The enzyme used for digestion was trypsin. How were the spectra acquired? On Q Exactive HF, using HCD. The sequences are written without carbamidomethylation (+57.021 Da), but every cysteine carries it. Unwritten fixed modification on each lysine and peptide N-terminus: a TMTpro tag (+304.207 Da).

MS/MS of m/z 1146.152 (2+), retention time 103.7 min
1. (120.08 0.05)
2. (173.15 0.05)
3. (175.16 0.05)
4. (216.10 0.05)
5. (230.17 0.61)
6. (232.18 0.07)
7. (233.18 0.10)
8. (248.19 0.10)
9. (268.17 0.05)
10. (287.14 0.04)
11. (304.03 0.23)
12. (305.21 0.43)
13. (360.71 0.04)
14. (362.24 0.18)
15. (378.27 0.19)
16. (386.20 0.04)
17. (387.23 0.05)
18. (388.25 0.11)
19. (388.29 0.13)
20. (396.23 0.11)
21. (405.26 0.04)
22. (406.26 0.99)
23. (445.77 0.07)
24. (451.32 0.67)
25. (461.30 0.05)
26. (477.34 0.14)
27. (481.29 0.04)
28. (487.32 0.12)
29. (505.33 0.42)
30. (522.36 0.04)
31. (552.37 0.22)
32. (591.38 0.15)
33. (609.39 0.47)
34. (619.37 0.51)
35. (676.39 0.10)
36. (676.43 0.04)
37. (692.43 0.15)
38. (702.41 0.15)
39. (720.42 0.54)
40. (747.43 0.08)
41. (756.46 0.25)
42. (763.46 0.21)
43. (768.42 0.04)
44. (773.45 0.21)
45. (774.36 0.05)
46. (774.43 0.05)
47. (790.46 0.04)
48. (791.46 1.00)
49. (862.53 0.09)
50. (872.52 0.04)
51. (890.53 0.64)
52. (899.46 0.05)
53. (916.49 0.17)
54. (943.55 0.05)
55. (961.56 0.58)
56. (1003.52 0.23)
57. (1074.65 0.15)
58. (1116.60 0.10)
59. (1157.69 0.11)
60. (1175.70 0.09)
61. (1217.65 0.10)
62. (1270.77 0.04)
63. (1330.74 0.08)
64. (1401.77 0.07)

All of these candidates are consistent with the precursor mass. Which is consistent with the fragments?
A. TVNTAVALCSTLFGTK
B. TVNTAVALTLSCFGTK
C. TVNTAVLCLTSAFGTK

Answer: B (TVNTAVALTLSCFGTK). b and y ions matched in the spectrum: 15 for A, 19 for B and 11 for C.

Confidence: 0.99
Fragment ions:
* 120.08 = imm(F)
* 216.10 = int(NT)
* 287.14 = int(NTA)
* 305.21 = tag ion
* 378.27 = a1
* 386.20 = int(VNTA)
* 406.26 = b1
* 451.32 = y1
* 477.34 = a2
* 487.32 = b2-H2O
* 505.33 = b2
* 552.37 = y2
* 591.38 = a3
* 609.39 = y3
* 619.37 = b3
* 692.43 = a4
* 702.41 = b4-H2O
* 720.42 = b4
* 756.46 = y4
* 763.46 = a5
* 773.45 = b5-H2O
* 774.43 = b5-NH3
* 791.46 = b5
* 862.53 = a6
* 872.52 = b6-H2O
* 890.53 = b6
* 899.46 = y5-NH3
* 916.49 = y5
* 943.55 = b7-H2O
* 961.56 = b7
* 1003.52 = y6
* 1074.65 = b8
* 1116.60 = y7
* 1157.69 = b9-H2O
* 1175.70 = b9
* 1217.65 = y8
* 1270.77 = b10-H2O
* 1330.74 = y9
* 1401.77 = y10